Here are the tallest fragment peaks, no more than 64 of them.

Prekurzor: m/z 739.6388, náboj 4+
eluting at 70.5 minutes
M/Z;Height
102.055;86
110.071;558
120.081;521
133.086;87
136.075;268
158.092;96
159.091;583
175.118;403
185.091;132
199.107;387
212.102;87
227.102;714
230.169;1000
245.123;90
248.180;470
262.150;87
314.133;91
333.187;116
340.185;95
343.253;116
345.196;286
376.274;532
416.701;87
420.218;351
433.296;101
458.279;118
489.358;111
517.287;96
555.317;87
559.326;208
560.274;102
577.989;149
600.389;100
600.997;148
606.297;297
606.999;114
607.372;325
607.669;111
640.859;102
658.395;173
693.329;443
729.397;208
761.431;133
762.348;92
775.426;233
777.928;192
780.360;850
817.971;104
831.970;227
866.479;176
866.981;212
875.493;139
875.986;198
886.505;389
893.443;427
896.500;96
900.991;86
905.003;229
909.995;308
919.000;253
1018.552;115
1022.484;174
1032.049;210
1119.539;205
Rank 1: [TMT6plex]-DLTVLDHTRPTALSSPELSSWSASR
Assignment confidence: 0.99
Modified residues: a TMT 6/10/11-plex tag on the N-terminus
Precursor mass error: -1.3 ppm
Explained intensity: 69%
Backbone bonds with an ion: 19 of 24
Organism: Mus musculus
Observed mass: 2954.526 Da
Interpreted peaks:
230.169 tag ion
780.360 y7
227.102 PE internal
159.091 imm W
110.071 imm H
693.329 y6
893.443 y8
175.118 y1
886.505 b6
199.107 PT internal
420.218 y4
909.995 b15-H2O(2+)
606.297 y5
345.196 b1
919.000 b15(2+)
775.426 b12(2+)
831.970 b13(2+)
866.981 b14-H2O(2+) isotope
1032.049 b17(2+)
559.326 b3
1119.539 y10
866.479 b14-H2O(2+)
1022.484 y9
658.395 b4
875.493 b14(2+)
185.091 SP internal
458.279 b2
333.187 y3
640.859 b9(2+)
560.274 y10(2+)
158.092 y1-NH3
517.287 b12(3+)
340.185 PEL internal
762.348 y7-H2O
314.133 SPE internal
245.123 y2-NH3
262.150 y2
102.055 imm E

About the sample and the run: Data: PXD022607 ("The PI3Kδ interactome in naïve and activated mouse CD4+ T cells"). Sample species: Mus musculus. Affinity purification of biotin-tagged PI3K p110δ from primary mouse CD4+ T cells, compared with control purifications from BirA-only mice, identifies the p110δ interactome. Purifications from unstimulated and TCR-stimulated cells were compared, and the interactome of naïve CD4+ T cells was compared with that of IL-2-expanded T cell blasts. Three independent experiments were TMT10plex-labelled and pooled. Experimental condition: material: CD4+ T cell blasts; extract: streptavidin affinity purification; mixed: p110δ-AviTag vs control pull-down, unstimulated vs TCR-stimulated. Enzyme: trypsin. Fragmentation: HCD; instrument: Q Exactive Plus.